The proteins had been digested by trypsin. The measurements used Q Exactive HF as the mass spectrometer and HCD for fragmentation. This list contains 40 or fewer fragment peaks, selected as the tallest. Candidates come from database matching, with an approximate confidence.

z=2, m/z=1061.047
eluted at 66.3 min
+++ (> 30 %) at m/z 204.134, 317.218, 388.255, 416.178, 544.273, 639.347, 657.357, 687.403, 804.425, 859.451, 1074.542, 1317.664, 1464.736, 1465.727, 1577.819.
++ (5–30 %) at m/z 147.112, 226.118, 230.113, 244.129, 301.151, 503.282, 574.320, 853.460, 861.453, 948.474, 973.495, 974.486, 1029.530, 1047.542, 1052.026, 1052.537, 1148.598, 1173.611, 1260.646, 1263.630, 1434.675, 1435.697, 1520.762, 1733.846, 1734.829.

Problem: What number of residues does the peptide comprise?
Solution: The peptide is 22 residues long.

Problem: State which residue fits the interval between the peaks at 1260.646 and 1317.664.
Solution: Subtraction gives 57.018, which matches the residue mass of glycine (G) (57.021).

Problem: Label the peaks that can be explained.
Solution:
147.11,y1
204.13,y2
317.22,y3
388.26,y4
503.28,y5
574.32,y6
687.40,y7
859.45,y9
973.50,y10
1074.54,y11
1173.61,y12
1260.65,y13
1317.66,y14
1464.74,y15
1577.82,y16
853.46,y17++
230.11,b3
301.15,b4
416.18,b5
544.27,b6
657.36,b7
804.43,b8
861.45,b9
948.47,b10
1047.54,b11
1148.60,b12
1434.68,b15
1733.85,b18
639.35,b7-H2O
1029.53,b11-H2O
1052.54,parent-NH3++
244.13,internal DK

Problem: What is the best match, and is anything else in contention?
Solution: TGAADKLFGSVTNGDLADALGK
How sure: 0.99

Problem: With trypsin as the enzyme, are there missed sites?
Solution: The peptide has 1, after K6.

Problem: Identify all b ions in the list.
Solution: b3, b4, b5, b6, b7, b8, b9, b10, b11, b12, b15 and b18.